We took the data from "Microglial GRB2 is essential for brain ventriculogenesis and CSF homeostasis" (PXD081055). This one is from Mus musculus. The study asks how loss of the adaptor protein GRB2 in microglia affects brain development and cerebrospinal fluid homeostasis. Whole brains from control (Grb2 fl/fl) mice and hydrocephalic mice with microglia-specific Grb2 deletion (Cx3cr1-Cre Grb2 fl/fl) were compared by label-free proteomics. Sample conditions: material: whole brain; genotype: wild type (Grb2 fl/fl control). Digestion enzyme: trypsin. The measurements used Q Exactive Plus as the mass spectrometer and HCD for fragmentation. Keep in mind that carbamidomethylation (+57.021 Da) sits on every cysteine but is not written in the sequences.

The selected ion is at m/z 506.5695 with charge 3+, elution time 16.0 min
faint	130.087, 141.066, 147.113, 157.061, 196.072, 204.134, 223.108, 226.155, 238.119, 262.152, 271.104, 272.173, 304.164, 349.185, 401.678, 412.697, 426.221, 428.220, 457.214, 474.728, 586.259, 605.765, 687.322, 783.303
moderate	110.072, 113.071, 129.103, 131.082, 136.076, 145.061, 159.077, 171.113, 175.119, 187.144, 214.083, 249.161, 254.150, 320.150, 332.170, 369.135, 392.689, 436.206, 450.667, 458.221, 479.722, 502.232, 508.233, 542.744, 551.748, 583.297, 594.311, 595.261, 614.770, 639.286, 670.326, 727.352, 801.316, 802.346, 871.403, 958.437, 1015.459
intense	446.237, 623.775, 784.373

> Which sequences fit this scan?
{"GTLGSSGSSGGSHPSSR": 0.99}

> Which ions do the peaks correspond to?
{"y1": 175.119, "y2": 262.152, "y3": 349.185, "y4": 446.237, "y5": 583.297, "y6": 670.326, "y7": 727.352, "y8": 784.373, "y8²⁺": 392.689, "y9": 871.403, "y9²⁺": 436.206, "y10": 958.437, "y10²⁺": 479.722, "y11": 1015.459, "y11²⁺": 508.233, "y12²⁺": 551.748, "y13²⁺": 595.261, "y14²⁺": 623.775, "b2": 159.077, "y12-H2O²⁺": 542.744, "y13-H2O²⁺": 586.259, "y14-H2O²⁺": 614.770, "b2-H2O": 141.066, "b3-H2O": 254.150, "a2": 131.082, "internal-GS": 145.061, "internal-LG": 171.113, "imm(H)": 110.072}

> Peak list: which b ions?
b2.

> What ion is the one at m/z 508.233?
m/z 508.233 corresponds to y11²⁺, i.e. the last 11 residues (GSSGGSHPSSR), charge 2+.

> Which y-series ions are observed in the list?
y1, y2, y3, y4, y5, y6, y7, y8, y9, y10, y11, y12, y13 and y14.

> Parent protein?
Abl interactor 2 (Abi2, A0A087WRS3), residues 184 to 200.